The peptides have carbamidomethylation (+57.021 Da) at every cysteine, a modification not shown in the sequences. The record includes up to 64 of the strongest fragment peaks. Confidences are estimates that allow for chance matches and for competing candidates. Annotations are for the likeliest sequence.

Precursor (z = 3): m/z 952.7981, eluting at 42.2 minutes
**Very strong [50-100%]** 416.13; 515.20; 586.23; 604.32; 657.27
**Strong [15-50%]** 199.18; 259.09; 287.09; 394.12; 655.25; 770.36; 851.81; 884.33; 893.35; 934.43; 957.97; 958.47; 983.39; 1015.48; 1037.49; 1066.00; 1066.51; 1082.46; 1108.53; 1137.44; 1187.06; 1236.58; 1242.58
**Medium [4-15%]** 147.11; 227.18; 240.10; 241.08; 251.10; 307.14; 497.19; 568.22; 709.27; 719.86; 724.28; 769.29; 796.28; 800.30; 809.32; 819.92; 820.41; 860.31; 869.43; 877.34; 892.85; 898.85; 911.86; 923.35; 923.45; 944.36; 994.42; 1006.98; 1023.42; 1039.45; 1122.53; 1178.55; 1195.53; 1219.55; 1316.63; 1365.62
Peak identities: 604.32 [y5], 719.86 [y12++], 819.92 [y14++ +SI], 957.97 [y16++ +FE], 1015.48 [y17++ +D], 1066.00 [y18++ +T], 1187.06 [y20++ +NQ], 227.18 [b2 +LL], 1178.55 [y20-NH3++], 1242.58 [y21-NH3++], 199.18 [a2], 820.41 [y14++ isotope], 958.47 [y16++ isotope], 1066.51 [y18++ isotope]
Peptide: LLEQNQTDFESISEFISRDPAFNR
P(correct): 0.90
Modifications: none
Theoretical neutral mass: 2855.3726 Da
Share of listed intensity explained: 22%
Cleavages seen: 8 of 23
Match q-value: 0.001
Order taken from the database: E3-Q4, N5-Q6, F9-E10, S11-I12, S13-D19, P20-R24

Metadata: For digestion, trypsin was used. Note that the instrument was Orbitrap Fusion.